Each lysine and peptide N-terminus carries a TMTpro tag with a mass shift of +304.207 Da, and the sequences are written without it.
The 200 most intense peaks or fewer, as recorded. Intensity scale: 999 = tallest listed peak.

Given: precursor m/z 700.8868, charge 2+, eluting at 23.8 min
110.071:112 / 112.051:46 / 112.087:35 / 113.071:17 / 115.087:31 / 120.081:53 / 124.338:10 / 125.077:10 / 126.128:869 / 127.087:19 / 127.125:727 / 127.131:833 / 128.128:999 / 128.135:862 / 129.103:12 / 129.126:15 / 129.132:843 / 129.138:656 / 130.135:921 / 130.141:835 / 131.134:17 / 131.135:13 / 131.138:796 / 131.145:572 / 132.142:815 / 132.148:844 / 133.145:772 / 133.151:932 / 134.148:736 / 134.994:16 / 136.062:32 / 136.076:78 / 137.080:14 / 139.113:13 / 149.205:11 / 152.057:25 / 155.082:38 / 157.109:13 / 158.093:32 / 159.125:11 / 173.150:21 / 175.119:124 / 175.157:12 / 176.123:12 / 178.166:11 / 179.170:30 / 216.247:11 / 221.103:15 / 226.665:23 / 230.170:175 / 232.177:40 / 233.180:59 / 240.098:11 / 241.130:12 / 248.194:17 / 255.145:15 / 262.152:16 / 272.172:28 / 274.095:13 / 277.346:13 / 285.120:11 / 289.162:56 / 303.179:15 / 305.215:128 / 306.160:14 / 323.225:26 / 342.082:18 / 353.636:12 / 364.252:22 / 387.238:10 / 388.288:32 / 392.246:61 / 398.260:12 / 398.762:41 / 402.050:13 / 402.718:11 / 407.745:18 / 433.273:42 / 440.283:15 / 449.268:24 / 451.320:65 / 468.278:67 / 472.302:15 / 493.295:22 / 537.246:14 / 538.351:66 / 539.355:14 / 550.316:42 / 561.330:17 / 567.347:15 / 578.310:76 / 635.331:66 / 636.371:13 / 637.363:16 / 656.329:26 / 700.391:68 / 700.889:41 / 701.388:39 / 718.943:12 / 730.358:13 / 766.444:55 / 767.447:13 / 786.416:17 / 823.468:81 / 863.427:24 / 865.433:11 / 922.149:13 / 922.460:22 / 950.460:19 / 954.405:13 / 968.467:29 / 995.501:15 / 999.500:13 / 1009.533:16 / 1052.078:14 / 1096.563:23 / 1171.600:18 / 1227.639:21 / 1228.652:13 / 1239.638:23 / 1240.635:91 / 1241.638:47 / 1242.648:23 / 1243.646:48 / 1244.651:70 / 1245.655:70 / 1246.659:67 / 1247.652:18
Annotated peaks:
451.320	y1 +K
538.351	y2 +S
766.444	y4 +PM
823.468	y5 +G
1009.533	y7 +GE
392.246	b1 +S
449.268	b2 +G
578.310	b3 +E
635.331	b4 +G
863.427	b6 +PM
950.460	b7 +S
364.252	a1
550.316	a3
922.460	a7
700.889	precursor(2+)
305.215	tag ion
126.128	reporter ion
127.125	reporter ion
127.131	reporter ion
128.128	reporter ion
128.135	reporter ion
129.126	reporter ion
129.132	reporter ion
129.138	reporter ion
130.135	reporter ion
130.141	reporter ion
131.134	reporter ion
131.135	reporter ion
131.138	reporter ion
131.145	reporter ion
132.142	reporter ion
132.148	reporter ion
133.145	reporter ion
133.151	reporter ion
134.148	reporter ion
539.355	y2 13C
701.388	precursor(2+) 13C
767.447	y4 13C
Candidate peptides:
1. SGEGPMSK - secure
Monoisotopic mass: 1399.7626 Da | Precursor mass error: -2.6 ppm | Share of listed intensity explained: 84% | Bonds covered: 6 of 7 | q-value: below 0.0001 | Measured neutral mass: 1399.759 Da | Residues whose order the peaks leave open: P5-M6

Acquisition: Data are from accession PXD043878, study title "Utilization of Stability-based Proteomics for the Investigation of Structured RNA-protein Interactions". Sample origin: Homo sapiens. Conditions of this sample: strain: LNCaP; material: nuclear lysate. The protease here was trypsin. Instrument used: Orbitrap Exploris 480. Fragmentation used: HCD.